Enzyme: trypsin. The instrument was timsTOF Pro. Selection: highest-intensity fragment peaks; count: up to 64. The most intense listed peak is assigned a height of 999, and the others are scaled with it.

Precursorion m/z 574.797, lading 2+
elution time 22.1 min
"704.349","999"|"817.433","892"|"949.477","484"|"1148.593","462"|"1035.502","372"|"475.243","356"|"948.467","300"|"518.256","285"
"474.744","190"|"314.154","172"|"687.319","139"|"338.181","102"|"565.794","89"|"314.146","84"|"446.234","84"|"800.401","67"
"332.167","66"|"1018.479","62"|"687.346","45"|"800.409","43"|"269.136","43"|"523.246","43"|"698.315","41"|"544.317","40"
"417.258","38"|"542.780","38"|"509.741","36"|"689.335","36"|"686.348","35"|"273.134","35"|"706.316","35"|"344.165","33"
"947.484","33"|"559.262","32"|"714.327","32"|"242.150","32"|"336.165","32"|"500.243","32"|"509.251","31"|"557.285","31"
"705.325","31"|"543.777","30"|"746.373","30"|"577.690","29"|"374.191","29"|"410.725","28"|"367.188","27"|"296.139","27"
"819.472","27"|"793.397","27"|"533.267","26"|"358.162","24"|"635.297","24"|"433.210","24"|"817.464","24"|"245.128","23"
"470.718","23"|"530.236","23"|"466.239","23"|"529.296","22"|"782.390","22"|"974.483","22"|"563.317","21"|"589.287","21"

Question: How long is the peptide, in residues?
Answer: 9 amino acid residues.

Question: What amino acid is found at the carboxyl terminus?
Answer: The residue is arginine (R).

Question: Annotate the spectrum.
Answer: 338.181 = y2 | 475.243 = y3 | 704.349 = y5 | 817.433 = y6 | 948.467 = y7 | 474.744 = y7^2+ | 1035.502 = y8 | 518.256 = y8^2+ | 332.167 = b3 | 974.483 = b8 | 559.262 = y4-NH3 | 686.348 = y5-H2O | 687.319 = y5-NH3 | 344.165 = y5-NH3^2+ | 800.409 = y6-NH3 | 1018.479 = y8-NH3 | 509.251 = y8-H2O^2+ | 509.741 = y8-NH3^2+ | 314.154 = b3-H2O | 793.397 = b7-H2O | 565.794 = parent-H2O^2+ | 1148.593 = parent | 242.150 = int(LQ) | 530.236 = int(QTHY)

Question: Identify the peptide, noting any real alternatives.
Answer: LSMLQTHYR
P(correct): 99%
Competing matches: none

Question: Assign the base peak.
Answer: Assignment for m/z 704.349: y5, i.e. the last 5 residues (QTHYR), charge 1+.